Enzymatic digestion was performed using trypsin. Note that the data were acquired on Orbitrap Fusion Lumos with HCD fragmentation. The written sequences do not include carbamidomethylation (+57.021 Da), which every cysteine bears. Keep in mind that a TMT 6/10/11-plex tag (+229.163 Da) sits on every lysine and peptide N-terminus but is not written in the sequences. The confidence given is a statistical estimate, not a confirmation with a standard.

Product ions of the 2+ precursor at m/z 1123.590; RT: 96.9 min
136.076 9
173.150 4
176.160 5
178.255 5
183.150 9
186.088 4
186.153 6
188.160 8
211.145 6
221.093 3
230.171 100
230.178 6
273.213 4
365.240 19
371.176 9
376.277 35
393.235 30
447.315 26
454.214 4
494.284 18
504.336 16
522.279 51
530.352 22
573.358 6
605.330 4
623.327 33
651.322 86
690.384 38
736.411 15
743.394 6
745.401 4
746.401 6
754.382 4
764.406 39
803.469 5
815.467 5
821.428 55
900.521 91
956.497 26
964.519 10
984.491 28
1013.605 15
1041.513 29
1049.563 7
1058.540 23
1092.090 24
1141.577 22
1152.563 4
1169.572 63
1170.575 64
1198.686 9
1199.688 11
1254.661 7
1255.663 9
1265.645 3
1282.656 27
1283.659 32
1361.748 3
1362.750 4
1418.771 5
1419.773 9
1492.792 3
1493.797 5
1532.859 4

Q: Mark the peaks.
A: 136.076 [immonium Y]; 183.150 [internal LP-CO]; 186.088 [internal GQ]; 211.145 [internal LP]; 221.093 [internal GY]; 230.171 [intact tag]; 365.240 [a1]; 371.176 [internal PIC]; 376.277 [y1]; 393.235 [b1]; 447.315 [y2]; 494.284 [a2]; 522.279 [b2]; 530.352 [y3-CH4SO]; 623.327 [a3]; 651.322 [b3]; 690.384 [y4-CH4SO]; 736.411 [a4]; 746.401 [b4-H2O]; 754.382 [y4]; 764.406 [b4]; 803.469 [y5-CH4SO]; 821.428 [b5]; 900.521 [y6-CH4SO]; 956.497 [a6]; 964.519 [y6]; 984.491 [b6]; 1013.605 [y7-CH4SO]; 1041.513 [b7]; 1141.577 [a8]; 1169.572 [b8]; 1170.575 [b8 13C]; 1198.686 [y9-CH4SO]; 1199.688 [y9-CH4SO 13C]; 1254.661 [a9]; 1255.663 [a9 13C]; 1282.656 [b9]; 1283.659 [b9 13C]; 1361.748 [y10-CH4SO]; 1362.750 [y10-CH4SO 13C]; 1418.771 [y11-CH4SO]; 1419.773 [y11-CH4SO 13C]; 1492.792 [b11]; 1493.797 [b11 13C]

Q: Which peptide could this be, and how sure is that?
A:
  YEELGYGQLPICM[Oxidation]AK - 99%

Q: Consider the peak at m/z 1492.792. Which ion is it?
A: m/z 1492.792 represents b11, namely the first 11 residues (YEELGYGQLPI), charge 1+.